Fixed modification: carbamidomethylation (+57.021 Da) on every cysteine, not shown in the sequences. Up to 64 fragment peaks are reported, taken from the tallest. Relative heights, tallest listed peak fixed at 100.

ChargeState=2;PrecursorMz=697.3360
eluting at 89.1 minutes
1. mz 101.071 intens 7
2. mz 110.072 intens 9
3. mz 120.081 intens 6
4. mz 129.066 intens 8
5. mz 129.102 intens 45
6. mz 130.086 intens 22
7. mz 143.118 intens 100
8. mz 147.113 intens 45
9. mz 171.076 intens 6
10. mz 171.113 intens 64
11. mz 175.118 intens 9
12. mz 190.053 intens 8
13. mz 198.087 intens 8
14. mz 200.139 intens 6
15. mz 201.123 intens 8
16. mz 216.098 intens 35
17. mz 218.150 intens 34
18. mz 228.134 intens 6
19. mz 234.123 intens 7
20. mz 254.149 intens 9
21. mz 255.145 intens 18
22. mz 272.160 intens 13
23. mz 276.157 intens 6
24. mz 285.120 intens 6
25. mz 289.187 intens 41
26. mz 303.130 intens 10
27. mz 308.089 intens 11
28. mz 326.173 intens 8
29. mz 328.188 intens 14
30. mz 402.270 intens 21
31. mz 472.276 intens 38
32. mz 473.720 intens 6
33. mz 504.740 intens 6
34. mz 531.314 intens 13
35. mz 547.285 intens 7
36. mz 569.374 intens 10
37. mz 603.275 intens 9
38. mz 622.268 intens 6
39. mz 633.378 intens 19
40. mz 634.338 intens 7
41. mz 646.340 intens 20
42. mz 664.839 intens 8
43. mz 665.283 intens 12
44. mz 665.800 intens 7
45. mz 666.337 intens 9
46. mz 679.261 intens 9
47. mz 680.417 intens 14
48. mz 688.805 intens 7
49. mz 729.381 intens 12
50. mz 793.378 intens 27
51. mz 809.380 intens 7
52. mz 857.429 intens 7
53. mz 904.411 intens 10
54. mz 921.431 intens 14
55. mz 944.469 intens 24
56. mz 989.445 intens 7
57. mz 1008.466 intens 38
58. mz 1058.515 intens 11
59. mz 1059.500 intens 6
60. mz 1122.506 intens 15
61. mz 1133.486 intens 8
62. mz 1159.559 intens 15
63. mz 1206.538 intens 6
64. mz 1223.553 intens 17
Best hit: AVTNSQM(ox)DEIAAK [99%]
Mods: oxidation on M7
Chemical formula: C56H96N16O23S
Calculated mass: 1392.6555 Da
Mass error: +1.4 ppm
Bond coverage: 11 of 12
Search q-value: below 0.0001
Observed mass: 1392.657 Da
Residues the ladder does not order: A1-V2
Peak annotations: y1 147.113; y2 218.150; y3 289.187; y4 402.270; y5 531.314; y6 646.340; y7 793.378; y8 921.431; y9 1008.466; y9++ 504.740; y10 1122.506; y11 1223.553; b2 171.113; b3 272.160; y1-H2O 129.102; y1-NH3 130.086; y2-H2O 200.139; y2-NH3 201.123; y7-CH4SO 729.381; y8-NH3 904.411; y9-CH4SO 944.469; y10-CH4SO 1058.515; y11-CH4SO 1159.559; y11-NH3 1206.538; y11-H2O++ 603.275; b3-H2O 254.149; a2 143.118; int TN-H2O 198.087; int TN 216.098; int TNS-H2O 285.120; int TNS 303.130; immonium Q 101.071

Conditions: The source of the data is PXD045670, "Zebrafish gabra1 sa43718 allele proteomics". Source species: Danio rerio. The sample: material: whole brain homogenate. Peptides were produced with trypsin as the protease. The data come from Q Exactive.